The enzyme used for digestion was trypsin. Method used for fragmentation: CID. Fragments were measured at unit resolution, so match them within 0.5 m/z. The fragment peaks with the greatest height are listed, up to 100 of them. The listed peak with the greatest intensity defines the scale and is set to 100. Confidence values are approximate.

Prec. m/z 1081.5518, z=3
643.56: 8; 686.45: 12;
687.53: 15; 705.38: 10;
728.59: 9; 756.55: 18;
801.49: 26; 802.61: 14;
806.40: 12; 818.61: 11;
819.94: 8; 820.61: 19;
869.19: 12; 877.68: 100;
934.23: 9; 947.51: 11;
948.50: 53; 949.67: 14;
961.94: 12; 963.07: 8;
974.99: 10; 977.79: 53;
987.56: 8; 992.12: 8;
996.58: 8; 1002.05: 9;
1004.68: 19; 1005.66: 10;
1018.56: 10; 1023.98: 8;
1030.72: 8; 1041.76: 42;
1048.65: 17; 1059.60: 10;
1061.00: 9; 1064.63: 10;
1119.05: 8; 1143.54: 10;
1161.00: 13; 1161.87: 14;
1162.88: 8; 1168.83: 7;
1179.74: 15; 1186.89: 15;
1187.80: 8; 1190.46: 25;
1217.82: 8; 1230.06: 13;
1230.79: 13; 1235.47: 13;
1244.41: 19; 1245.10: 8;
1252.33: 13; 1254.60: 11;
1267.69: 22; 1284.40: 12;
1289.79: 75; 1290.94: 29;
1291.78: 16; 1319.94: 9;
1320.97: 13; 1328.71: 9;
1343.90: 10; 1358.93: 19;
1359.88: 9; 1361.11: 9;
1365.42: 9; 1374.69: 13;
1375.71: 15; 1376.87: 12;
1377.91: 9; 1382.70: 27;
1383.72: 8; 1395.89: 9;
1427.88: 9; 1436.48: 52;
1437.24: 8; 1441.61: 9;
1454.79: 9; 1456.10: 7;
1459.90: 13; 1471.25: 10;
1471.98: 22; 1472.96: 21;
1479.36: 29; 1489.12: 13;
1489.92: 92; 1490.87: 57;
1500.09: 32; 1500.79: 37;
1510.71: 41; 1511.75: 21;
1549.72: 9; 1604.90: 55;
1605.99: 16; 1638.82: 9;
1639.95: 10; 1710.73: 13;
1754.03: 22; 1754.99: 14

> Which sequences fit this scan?
TALPLFIEYLQSIDPSYTLEFDWQQPK
Match confidence: 99%

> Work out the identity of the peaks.
686.45 is y5; 801.49 is y6; 948.50 is y7; 1454.79 is y11; 1638.82 is y13; 819.94 is y13(2+); 877.68 is y14(2+); 934.23 is y15(2+); 977.79 is y16(2+); 1041.76 is y17(2+); 1179.74 is y19(2+); 1244.41 is y20(2+); 1479.36 is y24(2+); 643.56 is b6; 756.55 is b7; 1048.65 is b9; 1289.79 is b11; 1489.92 is b13; 1604.90 is b14; 1436.48 is b24(2+); 1500.09 is b25(2+); 1059.60 is y8-18; 1030.72 is b9-18; 802.61 is y6 isotope; 949.67 is y7 isotope; 1290.94 is b11 isotope; 1490.87 is b13 isotope; 1605.99 is b14 isotope; 1639.95 is y13 isotope

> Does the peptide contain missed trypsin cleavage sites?
Zero missed sites.

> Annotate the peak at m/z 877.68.
Identity of m/z 877.68: y14(2+) - the last 14 residues (DPSYTLEFDWQQPK), charge 2+.